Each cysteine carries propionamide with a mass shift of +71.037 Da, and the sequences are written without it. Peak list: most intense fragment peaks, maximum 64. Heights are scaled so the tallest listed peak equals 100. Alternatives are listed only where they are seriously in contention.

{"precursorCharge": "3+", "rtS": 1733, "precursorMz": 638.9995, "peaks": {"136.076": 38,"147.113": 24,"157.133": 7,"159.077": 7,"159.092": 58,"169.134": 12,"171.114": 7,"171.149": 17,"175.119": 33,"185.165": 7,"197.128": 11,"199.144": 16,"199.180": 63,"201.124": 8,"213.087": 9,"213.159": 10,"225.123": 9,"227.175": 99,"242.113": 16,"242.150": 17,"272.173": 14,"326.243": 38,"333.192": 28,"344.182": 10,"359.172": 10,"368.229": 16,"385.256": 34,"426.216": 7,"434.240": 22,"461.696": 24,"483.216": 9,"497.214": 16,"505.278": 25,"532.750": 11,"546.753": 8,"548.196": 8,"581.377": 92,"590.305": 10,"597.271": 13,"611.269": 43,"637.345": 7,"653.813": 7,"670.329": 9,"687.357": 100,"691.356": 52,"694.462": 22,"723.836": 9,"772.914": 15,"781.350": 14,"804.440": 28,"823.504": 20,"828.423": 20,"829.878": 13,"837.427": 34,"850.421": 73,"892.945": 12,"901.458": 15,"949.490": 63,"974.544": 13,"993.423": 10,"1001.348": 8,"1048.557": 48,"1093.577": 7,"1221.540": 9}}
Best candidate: LQEAAELEAVELPVPIR + a calcium ion in place of two protons (+37.947 Da) (site open) - 90%
From protein: Band 3 anion transport protein (SLC4A1, P02730) | Protein's organism: Homo sapiens
Peak labels: 175.119 -> y1+, 225.123 -> b2-NH3+, 242.150 -> b2+, 368.229 -> y3-NH3+, 385.256 -> y3+, 581.377 -> y5+, 637.345 -> y11++, 694.462 -> y6+, 823.504 -> y7+, 828.423 -> y15-H2O++, 837.427 -> y15++, 892.945 -> y16-NH3++, 901.458 -> y16++, 993.423 -> b9+, 1221.540 -> b11+

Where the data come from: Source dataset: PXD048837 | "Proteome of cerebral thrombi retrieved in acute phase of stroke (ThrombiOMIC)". The sample under study is from Homo sapiens. Sample conditions: material: cerebral thrombus; clinical group: acute ischemic stroke with large vessel occlusion; treatment: mechanical thrombectomy; extract: gel portion 130-40 kDa, in-gel tryptic digest. Protease used: trypsin. Run on Q Exactive, fragmented with HCD.